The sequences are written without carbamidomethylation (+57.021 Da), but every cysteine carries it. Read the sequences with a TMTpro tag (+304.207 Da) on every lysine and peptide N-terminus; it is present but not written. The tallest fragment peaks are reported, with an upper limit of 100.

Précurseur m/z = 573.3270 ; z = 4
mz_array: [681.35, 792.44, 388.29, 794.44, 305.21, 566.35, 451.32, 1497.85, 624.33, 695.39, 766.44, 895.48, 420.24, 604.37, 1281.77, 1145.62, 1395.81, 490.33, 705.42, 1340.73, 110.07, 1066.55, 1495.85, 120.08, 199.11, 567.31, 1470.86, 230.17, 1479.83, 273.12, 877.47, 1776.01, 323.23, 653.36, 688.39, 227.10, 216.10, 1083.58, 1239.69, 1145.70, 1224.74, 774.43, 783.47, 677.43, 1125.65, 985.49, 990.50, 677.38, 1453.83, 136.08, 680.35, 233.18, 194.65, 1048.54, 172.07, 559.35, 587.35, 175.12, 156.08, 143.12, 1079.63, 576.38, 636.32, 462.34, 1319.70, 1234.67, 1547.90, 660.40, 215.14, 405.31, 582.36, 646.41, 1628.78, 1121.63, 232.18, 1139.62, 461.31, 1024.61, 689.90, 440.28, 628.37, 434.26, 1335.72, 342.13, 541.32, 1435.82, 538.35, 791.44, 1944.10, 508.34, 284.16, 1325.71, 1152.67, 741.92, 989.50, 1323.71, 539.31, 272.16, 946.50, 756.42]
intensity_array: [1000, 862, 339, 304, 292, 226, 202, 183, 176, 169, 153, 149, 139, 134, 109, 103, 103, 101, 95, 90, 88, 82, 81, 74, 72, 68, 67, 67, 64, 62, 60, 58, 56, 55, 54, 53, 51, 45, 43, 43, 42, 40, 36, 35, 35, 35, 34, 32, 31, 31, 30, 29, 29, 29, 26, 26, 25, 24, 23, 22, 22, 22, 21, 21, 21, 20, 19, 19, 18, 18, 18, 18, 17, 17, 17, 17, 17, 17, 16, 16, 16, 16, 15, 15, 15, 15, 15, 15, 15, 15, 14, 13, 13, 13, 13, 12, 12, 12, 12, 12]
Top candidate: DFGGITNGKPEDK 99%
Modifications: only the fixed ones; Calculated mass: 2289.2786 Da; Intensity explained: 69%; Backbone bonds with an ion: 12 of 12; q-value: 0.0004; Organism: Rattus norvegicus; Stretches of unproven order: none
Peak annotations: 120.08 = Imm-F; 172.07 = NG internal; 199.11 = PE-CO internal; 215.14 = IT internal; 216.10 = TN internal; 227.10 = PE internal; 272.16 = GIT internal; 273.12 = TNG internal; 305.21 = tag ion; 342.13 = PED internal; 420.24 = b1; 451.32 = y1; 462.34 = GK-CO internal; 490.33 = GK internal; 539.31 = a2; 566.35 = y2; 567.31 = b2; 604.37 = NGK internal; 624.33 = b3; 653.36 = a4; 677.38 = y3-H2O; 681.35 = b4; 689.90 = y7-NH3++; 695.39 = y3; 705.42 = TNGK internal; 766.44 = a5; 774.43 = y4-H2O; 792.44 = y4; 794.44 = b5; 877.47 = b6-H2O; 895.48 = b6; 1048.54 = b8-H2O; 1066.55 = b8; 1224.74 = y5; 1281.77 = y6; 1395.81 = y7; 1479.83 = y8-NH3

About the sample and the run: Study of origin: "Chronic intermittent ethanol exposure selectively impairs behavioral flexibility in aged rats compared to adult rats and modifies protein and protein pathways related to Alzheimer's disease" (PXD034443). The specimen is from Rattus norvegicus. The sample: material: hippocampus; time: young adult (8 weeks old at start); tmt mix: ethanol gavage and water gavage rats; fraction: 4. The proteins underwent trypsin digestion. Instrument = Q Exactive HF.